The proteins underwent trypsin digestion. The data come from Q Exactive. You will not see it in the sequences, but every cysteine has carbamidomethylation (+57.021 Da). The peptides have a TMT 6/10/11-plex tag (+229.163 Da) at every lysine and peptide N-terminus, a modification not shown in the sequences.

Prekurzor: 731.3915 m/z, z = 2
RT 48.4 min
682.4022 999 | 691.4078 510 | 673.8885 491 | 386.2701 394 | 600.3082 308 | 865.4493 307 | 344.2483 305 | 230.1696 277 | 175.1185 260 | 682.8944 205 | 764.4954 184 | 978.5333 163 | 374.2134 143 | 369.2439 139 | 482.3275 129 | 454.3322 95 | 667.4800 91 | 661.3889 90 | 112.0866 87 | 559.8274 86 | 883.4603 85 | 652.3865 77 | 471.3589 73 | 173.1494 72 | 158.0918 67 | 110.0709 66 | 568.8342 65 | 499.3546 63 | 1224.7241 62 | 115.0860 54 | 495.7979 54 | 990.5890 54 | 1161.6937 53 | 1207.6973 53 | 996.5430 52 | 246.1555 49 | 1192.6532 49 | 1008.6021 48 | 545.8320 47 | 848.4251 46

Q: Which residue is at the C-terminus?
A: The residue is arginine (R).

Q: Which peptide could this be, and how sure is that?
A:
1. RIPVS(ph)PEQAR: secure

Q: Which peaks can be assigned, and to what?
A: 682.4022 = precursor-H3PO4++; 386.2701 = b1+; 600.3082 = y5+; 865.4493 = y8-H3PO4+; 230.1696 = tag ion; 175.1185 = y1+; 764.4954 = b5-H3PO4+; 978.5333 = y9-H3PO4+; 374.2134 = y3+; 482.3275 = b2-NH3+; 112.0866 = immonium R-NH3; 559.8274 = b8-H3PO4++; 471.3589 = a2+; 158.0918 = y1-NH3+; 499.3546 = b2+; 495.7979 = b7-H3PO4++; 990.5890 = b7-H3PO4+; 246.1555 = y2+

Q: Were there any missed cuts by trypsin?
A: Number missed: 1, directly after R1.

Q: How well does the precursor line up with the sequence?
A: We calculate m/z 731.3925, so the error is -1.3 ppm.

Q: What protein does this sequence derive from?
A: Actin-related protein 8 (ACTR8, Q9H981), residues 128 to 137.